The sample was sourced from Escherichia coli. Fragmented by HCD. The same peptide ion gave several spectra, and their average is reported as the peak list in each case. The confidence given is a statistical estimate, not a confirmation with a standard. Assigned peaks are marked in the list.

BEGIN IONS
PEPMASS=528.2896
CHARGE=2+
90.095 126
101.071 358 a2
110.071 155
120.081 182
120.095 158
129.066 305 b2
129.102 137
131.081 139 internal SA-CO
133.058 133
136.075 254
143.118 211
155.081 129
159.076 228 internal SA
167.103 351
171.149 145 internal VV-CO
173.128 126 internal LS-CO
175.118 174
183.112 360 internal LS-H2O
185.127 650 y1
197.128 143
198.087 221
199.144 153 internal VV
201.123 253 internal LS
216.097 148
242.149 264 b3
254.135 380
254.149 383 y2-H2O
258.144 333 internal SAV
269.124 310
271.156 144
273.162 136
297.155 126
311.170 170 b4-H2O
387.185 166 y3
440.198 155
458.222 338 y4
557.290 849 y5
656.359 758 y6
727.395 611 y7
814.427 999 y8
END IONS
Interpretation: GALSAVVADSR(+10.01) (99%)
Calculated monoisotopic mass: 1054.5646 Da; Share of listed intensity explained: 67%; Cleavages seen: 8 of 10; Protein: Large ribosomal subunit protein uL10 (rplJ, P0A7J3); Position in protein: 21-31; Protein's organism: Escherichia coli